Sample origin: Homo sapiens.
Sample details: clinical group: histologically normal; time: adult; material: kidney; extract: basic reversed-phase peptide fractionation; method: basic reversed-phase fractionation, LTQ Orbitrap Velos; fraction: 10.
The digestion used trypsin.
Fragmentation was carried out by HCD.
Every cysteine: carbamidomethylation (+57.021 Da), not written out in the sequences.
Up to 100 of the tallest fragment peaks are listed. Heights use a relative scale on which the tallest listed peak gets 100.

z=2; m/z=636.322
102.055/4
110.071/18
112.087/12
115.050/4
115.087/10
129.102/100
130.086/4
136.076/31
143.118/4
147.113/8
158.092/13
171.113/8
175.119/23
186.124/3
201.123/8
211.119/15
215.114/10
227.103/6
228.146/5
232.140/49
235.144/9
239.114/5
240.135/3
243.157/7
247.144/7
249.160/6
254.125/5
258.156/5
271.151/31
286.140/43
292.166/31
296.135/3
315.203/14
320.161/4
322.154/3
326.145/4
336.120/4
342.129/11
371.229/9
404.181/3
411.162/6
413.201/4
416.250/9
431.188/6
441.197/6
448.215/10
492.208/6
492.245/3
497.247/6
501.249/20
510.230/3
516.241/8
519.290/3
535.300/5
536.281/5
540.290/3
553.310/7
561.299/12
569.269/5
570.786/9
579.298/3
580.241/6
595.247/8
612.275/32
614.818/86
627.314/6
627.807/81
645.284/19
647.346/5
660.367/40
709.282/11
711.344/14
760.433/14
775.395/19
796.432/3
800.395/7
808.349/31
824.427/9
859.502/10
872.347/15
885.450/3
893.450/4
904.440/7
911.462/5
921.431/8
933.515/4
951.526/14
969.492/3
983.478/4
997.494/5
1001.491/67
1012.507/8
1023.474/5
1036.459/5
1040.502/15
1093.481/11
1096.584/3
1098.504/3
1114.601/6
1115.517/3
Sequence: [+43.0058]-ARPEDVISEGR
Probability: 99%
Close rivals: none close
Chemical formula: C51H86N18O20 | Matched intensity: 46% | From protein: 3-mercaptopyruvate sulfurtransferase (MPST, P25325) | Position in protein: 283-293 | Protein's organism: Homo sapiens
Explained peaks:
mz,ion
102.055,imm(E)
112.087,imm(R-NH3)
115.050,b1
158.092,y1-NH3
175.119,y1
201.123,internal IS
215.114,y2-NH3
227.103,internal PE
232.140,y2
243.157,a2
254.125,b2-NH3
271.151,b2
342.129,internal PED
431.188,y4-NH3
441.197,internal PEDV
448.215,y4
492.245,y9-H2O^2
497.247,b4
501.249,y9^2
561.299,y5
570.786,y10-NH3^2
579.298,y10^2
595.247,b5-NH3
612.275,b5
627.314,parent-H2O^2
627.807,parent-NH3^2
660.367,y6
711.344,b6
775.395,y7
796.432,a7
824.427,b7
893.450,b8-H2O
904.440,y8
911.462,b8
983.478,y9-H2O
1001.491,y9
1012.507,a9
1023.474,b9-NH3
1040.502,b9